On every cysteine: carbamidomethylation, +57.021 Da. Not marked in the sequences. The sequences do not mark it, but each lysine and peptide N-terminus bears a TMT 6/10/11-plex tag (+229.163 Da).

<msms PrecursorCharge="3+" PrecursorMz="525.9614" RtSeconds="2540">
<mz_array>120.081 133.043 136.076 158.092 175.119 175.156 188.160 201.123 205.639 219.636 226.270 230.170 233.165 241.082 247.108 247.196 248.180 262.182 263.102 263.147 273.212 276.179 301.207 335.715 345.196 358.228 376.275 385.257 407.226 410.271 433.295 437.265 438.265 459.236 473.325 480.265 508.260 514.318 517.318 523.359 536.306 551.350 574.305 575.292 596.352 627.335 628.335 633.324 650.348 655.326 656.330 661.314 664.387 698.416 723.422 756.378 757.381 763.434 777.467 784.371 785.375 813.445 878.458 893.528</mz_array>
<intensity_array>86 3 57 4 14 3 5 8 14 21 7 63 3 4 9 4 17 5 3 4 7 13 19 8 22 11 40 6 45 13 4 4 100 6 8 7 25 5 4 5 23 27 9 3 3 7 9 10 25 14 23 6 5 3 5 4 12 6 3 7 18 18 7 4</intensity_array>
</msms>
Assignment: AHLFDLNCK 99%
Formula: C65[13C]8H116N16[15N]2O18S
Error: -1.3 ppm
Explained intensity: 57%
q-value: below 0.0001
Source protein: Death-inducer obliterator 1 (DIDO1, Q9BTC0)
Residues: 846-854
Measured neutral mass: 1574.862 Da
Identified fragments: 120.081 (Imm-F), 133.043 (Imm-C(cam)), 219.636 (b2++), 230.170 (cleaved tag), 263.102 (internal-FD), 273.212 (a1), 276.179 (b3++), 301.207 (b1), 376.275 (y1), 407.226 (b5++), 410.271 (a2), 438.265 (b2), 523.359 (a3), 536.306 (y2), 551.350 (b3), 633.324 (y3-NH3), 650.348 (y3), 698.416 (b4), 763.434 (y4), 813.445 (b5), 878.458 (y5)

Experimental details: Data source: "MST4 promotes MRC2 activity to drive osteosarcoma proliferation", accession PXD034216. The sample material stems from Homo sapiens. The protease used was trypsin. The instrument was Orbitrap Fusion, and the fragmentation method was HCD.